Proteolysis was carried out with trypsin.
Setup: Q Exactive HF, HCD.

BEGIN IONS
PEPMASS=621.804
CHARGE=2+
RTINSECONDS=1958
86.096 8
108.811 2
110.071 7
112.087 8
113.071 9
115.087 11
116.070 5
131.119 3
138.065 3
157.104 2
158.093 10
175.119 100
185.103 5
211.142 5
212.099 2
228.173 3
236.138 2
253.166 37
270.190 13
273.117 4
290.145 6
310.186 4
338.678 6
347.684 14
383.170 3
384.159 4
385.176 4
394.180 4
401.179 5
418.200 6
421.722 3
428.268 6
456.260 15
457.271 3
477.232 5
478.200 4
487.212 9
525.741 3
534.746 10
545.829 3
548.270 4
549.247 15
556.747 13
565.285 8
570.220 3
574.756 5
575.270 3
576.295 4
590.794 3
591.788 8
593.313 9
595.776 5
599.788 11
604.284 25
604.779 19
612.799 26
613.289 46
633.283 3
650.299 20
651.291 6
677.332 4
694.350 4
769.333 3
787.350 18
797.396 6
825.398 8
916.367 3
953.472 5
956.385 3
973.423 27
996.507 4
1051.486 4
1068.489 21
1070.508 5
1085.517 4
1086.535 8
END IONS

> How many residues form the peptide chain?
A total of 10 residues.

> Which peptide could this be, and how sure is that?
LRGEHTMQDR - confident

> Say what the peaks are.
175.12 (y1 +R) | 290.15 (y2 +D) | 418.20 (y3 +Q) | 549.25 (y4 +M) | 650.30 (y5 +T) | 787.35 (y6 +H) | 394.18 (y6^2) | 973.42 (y8 +GE) | 487.21 (y8^2) | 270.19 (b2 +LR) | 456.26 (b4 +GE) | 593.31 (b5 +H) | 694.35 (b6 +T) | 347.68 (b6^2) | 825.40 (b7 +M) | 953.47 (b8 +Q) | 477.23 (b8^2) | 1068.49 (b9 +D) | 534.75 (b9^2) | 158.09 (y1-NH3) | 273.12 (y2-NH3) | 401.18 (y3-NH3) | 769.33 (y6-H2O) | 385.18 (y6-H2O^2) | 956.39 (y8-NH3) | 478.20 (y8-H2O^2) | 556.75 (y9-NH3^2) | 253.17 (b2-NH3) | 310.19 (b3-NH3) | 576.30 (b5-NH3) | 677.33 (b6-NH3) | 338.68 (b6-H2O^2) | 525.74 (b9-H2O^2) | 612.80 (prec-H2O^2) | 613.29 (prec-NH3^2) | 86.10 (immonium L/I) | 110.07 (immonium H) | 112.09 (immonium R-NH3)

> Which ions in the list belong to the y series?
y1, y2, y3, y4, y5, y6 and y8.